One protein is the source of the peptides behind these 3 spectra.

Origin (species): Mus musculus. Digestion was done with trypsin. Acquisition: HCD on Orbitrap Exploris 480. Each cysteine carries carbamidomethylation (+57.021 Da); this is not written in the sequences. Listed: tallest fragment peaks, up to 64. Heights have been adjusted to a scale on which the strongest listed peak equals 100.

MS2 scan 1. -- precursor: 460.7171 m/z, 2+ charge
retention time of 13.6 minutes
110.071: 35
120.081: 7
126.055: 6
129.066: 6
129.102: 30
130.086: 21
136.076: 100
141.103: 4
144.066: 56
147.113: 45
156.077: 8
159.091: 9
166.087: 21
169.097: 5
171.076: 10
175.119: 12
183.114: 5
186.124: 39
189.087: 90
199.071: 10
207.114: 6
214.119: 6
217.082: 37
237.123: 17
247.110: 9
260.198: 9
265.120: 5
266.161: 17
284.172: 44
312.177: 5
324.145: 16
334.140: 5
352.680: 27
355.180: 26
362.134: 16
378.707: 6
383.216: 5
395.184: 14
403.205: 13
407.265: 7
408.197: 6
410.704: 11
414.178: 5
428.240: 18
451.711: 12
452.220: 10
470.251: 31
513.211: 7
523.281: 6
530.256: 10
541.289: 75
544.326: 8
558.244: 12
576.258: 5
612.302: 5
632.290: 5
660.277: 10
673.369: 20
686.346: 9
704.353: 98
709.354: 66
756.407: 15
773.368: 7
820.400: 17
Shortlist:
#1 DTYAWHK - firm
Identified fragments:
110.071: 35 [H immonium]
120.081: 7 [?]
126.055: 6 [?]
129.066: 6 [?]
129.102: 30 [y1-H2O+]
130.086: 21 [y1-NH3+]
136.076: 100 [Y immonium]
141.103: 4 [?]
144.066: 56 [?]
147.113: 45 [y1+]
156.077: 8 [?]
159.091: 9 [W immonium]
166.087: 21 [?]
169.097: 5 [?]
171.076: 10 [?]
175.119: 12 [?]
183.114: 5 [?]
186.124: 39 [?]
189.087: 90 [a2+]
199.071: 10 [b2-H2O+]
207.114: 6 [?]
214.119: 6 [?]
217.082: 37 [b2+]
237.123: 17 [TY-CO internal]
247.110: 9 [?]
260.198: 9 [?]
265.120: 5 [TY internal]
266.161: 17 [y2-H2O+]
284.172: 44 [y2+]
312.177: 5 [?]
324.145: 16 [WH internal]
334.140: 5 [?]
352.680: 27 [y5++]
355.180: 26 [?]
362.134: 16 [b3-H2O+]
378.707: 6 [?]
383.216: 5 [?]
395.184: 14 [AWH internal]
403.205: 13 [y6++]
407.265: 7 [?]
408.197: 6 [?]
410.704: 11 [?]
414.178: 5 [?]
428.240: 18 [?]
451.711: 12 [prec-H2O++]
452.220: 10 [?]
470.251: 31 [y3+]
513.211: 7 [?]
523.281: 6 [y4-H2O+]
530.256: 10 [?]
541.289: 75 [y4+]
544.326: 8 [?]
558.244: 12 [YAWH internal]
576.258: 5 [?]
612.302: 5 [?]
632.290: 5 [?]
660.277: 10 [?]
673.369: 20 [?]
686.346: 9 [?]
704.353: 98 [y5+]
709.354: 66 [?]
756.407: 15 [?]
773.368: 7 [?]
820.400: 17 [?]
Probably mixed in: VM[+15.9949]EHFIK (2+, m/z 460.24): 247.110 = b2+, 260.198 = y2+, 407.265 = y3+, 513.211 = b4+, 544.326 = y4+, 673.369 = y5+, 773.368 = b6+, 820.400 = y6+

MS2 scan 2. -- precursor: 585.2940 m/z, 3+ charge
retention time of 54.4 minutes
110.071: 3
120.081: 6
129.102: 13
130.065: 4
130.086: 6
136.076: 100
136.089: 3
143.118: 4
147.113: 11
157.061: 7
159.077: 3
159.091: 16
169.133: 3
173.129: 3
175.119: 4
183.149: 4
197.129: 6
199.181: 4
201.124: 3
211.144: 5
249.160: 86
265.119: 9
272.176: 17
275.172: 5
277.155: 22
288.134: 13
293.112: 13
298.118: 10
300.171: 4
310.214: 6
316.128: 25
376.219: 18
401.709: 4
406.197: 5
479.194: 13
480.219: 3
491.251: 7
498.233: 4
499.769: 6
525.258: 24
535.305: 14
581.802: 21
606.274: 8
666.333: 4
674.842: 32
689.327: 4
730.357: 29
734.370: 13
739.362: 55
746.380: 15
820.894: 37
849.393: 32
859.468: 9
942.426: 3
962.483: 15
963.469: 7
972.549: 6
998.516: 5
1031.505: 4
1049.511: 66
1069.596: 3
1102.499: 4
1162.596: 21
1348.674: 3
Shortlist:
#1 LYEWISIDKDDTGAK - firm
Identified fragments:
110.071: 3 [?]
120.081: 6 [?]
129.102: 13 [y1-H2O+]
130.065: 4 [?]
130.086: 6 [y1-NH3+]
136.076: 100 [Y immonium]
136.089: 3 [?]
143.118: 4 [?]
147.113: 11 [y1+]
157.061: 7 [?]
159.077: 3 [TG internal]
159.091: 16 [W immonium]
169.133: 3 [?]
173.129: 3 [?]
175.119: 4 [?]
183.149: 4 [?]
197.129: 6 [?]
199.181: 4 [?]
201.124: 3 [y2-NH3+]
211.144: 5 [?]
249.160: 86 [a2+]
265.119: 9 [YE-CO internal]
272.176: 17 [WI-CO internal]
275.172: 5 [y3+]
277.155: 22 [b2+]
288.134: 13 [EW-CO internal]
293.112: 13 [YE internal]
298.118: 10 [EW-H2O internal]
300.171: 4 [WI internal]
310.214: 6 [?]
316.128: 25 [EW internal]
376.219: 18 [y4+]
401.709: 4 [?]
406.197: 5 [b3+]
479.194: 13 [YEW internal]
480.219: 3 [?]
491.251: 7 [y5+]
498.233: 4 [?]
499.769: 6 [?]
525.258: 24 [y10++]
535.305: 14 [?]
581.802: 21 [y11++]
606.274: 8 [y6+]
666.333: 4 [y12-NH3++]
674.842: 32 [y12++]
689.327: 4 [?]
730.357: 29 [y13-H2O++]
734.370: 13 [y7+]
739.362: 55 [y13++]
746.380: 15 [?]
820.894: 37 [y14++]
849.393: 32 [y8+]
859.468: 9 [?]
942.426: 3 [?]
962.483: 15 [y9+]
963.469: 7 [?]
972.549: 6 [?]
998.516: 5 [?]
1031.505: 4 [y10-H2O+]
1049.511: 66 [y10+]
1069.596: 3 [?]
1102.499: 4 [?]
1162.596: 21 [y11+]
1348.674: 3 [y12+]

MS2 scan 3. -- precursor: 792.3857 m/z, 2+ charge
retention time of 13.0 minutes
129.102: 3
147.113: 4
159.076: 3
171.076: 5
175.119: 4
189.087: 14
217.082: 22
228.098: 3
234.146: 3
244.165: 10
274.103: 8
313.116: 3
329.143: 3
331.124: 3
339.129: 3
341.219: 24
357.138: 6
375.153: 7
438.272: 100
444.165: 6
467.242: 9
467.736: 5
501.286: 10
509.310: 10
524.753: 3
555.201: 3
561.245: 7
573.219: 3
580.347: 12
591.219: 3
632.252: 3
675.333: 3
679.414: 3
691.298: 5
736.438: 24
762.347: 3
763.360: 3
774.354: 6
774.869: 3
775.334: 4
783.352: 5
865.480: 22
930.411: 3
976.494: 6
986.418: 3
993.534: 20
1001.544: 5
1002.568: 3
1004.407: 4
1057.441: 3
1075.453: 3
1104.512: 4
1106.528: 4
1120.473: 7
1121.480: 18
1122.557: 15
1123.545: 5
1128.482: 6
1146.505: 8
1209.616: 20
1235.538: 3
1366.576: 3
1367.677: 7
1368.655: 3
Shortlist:
#1 SEGTSEQEGVAAPPPK - firm
Identified fragments:
129.102: 3 [y1-H2O+]
147.113: 4 [y1+]
159.076: 3 [GT internal]
171.076: 5 [?]
175.119: 4 [?]
189.087: 14 [a2+]
217.082: 22 [b2+]
228.098: 3 [?]
234.146: 3 [?]
244.165: 10 [y2+]
274.103: 8 [b3+]
313.116: 3 [?]
329.143: 3 [?]
331.124: 3 [?]
339.129: 3 [?]
341.219: 24 [y3+]
357.138: 6 [b4-H2O+]
375.153: 7 [b4+]
438.272: 100 [y4+]
444.165: 6 [b5-H2O+]
467.242: 9 [?]
467.736: 5 [?]
501.286: 10 [?]
509.310: 10 [y5+]
524.753: 3 [?]
555.201: 3 [?]
561.245: 7 [?]
573.219: 3 [b6-H2O+]
580.347: 12 [y6+]
591.219: 3 [b6+]
632.252: 3 [?]
675.333: 3 [y14-H2O++]
679.414: 3 [y7+]
691.298: 5 [?]
736.438: 24 [y8+]
762.347: 3 [?]
763.360: 3 [?]
774.354: 6 [?]
774.869: 3 [?]
775.334: 4 [?]
783.352: 5 [?]
865.480: 22 [y9+]
930.411: 3 [?]
976.494: 6 [?]
986.418: 3 [b10-H2O+]
993.534: 20 [y10+]
1001.544: 5 [?]
1002.568: 3 [?]
1004.407: 4 [b10+]
1057.441: 3 [b11-H2O+]
1075.453: 3 [b11+]
1104.512: 4 [?]
1106.528: 4 [?]
1120.473: 7 [?]
1121.480: 18 [?]
1122.557: 15 [?]
1123.545: 5 [?]
1128.482: 6 [b12-H2O+]
1146.505: 8 [b12+]
1209.616: 20 [y12+]
1235.538: 3 [?]
1366.576: 3 [?]
1367.677: 7 [y14+]
1368.655: 3 [?]

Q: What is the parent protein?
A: Phosphatidylinositol 3,4,5-trisphosphate 5-phosphatase 2 (Inppl1, Q6P549).

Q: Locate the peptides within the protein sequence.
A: DTYAWHK (670-676), LYEWISIDKDDTGAK (886-900), SEGTSEQEGVAAPPPK (964-979).

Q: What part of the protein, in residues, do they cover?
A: Sequence coverage: 38/1257 residues, 3%.